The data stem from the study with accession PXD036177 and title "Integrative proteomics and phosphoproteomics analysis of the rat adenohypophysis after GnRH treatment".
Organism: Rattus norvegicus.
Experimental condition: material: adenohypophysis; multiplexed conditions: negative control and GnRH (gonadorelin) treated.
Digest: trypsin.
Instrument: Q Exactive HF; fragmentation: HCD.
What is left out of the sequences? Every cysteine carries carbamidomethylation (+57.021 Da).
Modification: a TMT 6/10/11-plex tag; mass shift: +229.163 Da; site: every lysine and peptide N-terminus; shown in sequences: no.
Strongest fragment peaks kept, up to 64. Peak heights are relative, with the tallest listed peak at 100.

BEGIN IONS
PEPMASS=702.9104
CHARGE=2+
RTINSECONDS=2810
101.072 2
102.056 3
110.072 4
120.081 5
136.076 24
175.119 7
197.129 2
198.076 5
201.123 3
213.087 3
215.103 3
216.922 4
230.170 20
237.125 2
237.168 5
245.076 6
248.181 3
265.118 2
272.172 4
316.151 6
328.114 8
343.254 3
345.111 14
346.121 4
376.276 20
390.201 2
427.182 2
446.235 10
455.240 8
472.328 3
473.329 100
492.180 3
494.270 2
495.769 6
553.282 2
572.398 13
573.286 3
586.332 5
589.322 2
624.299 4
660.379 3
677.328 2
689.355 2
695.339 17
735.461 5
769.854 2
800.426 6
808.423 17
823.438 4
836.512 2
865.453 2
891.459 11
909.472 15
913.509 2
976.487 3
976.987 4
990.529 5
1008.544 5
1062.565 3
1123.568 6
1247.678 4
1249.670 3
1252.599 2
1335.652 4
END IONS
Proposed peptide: LAALQVEFER, toss-up, 40%; another sequence or form, toss-up, 60%
Observed mass: 1403.806 Da
Assignments: intact tag (230.170) | y1+ (175.119) | Imm-F (120.081) | Imm-E (102.056) | b1+ (343.254) | y9+ (1062.565) | Imm-Q (101.072)